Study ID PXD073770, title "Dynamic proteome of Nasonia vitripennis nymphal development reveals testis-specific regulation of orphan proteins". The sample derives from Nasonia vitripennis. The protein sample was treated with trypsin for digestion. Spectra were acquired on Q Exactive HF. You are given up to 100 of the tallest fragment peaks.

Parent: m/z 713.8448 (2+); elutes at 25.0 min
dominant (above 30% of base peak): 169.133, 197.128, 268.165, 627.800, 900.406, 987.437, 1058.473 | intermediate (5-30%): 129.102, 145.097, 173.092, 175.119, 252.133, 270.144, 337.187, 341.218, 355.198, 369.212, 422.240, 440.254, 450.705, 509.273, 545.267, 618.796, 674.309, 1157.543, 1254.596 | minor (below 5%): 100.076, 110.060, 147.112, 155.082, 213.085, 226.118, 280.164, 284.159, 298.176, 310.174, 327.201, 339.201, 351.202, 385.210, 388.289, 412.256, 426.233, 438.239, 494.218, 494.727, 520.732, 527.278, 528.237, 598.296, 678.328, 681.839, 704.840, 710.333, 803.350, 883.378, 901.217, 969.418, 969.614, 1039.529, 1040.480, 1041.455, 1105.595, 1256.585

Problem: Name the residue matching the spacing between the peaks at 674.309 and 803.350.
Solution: A difference of 129.041 is observed; it matches glutamate (E), residue mass 129.043.

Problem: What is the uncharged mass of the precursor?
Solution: Mass (neutral) 1425.675 Da, computed as (m/z − 1.00728) × 2.

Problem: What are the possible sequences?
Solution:
  ATPVASPEEPSGER [firm, 99%]

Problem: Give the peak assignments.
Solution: 900.406 y8+; 1058.473 y10+; 987.437 y9+; 169.133 PV-CO internal; 197.128 PV internal; 627.800 y12++; 268.165 PVA internal; 355.198 PVAS internal; 545.267 y5+; 1254.596 y12+; 1157.543 y11+; 252.133 b3-H2O+; 618.796 y12-H2O++; 674.309 y6+; 341.218 a4+; 422.240 b5-H2O+; 509.273 b6-H2O+; 173.092 b2+; 450.705 y8++; 145.097 a2+; 369.212 b4+; 175.119 y1+; 440.254 b5+; 270.144 b3+; 527.278 b6+; 704.840 p-H2O++; 494.218 y9++; 969.418 y9-H2O+; 520.732 y10-H2O++; 803.350 y7+; 351.202 b4-H2O+; 412.256 a5+; 1041.455 y10-NH3+; 678.328 y13++; 155.082 b2-H2O+; 298.176 TPV internal; 280.164 TPV-H2O internal; 883.378 y8-NH3+; 528.237 y5-NH3+

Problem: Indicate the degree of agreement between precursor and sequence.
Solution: Error +1.0 ppm vs. calculated m/z 713.8441.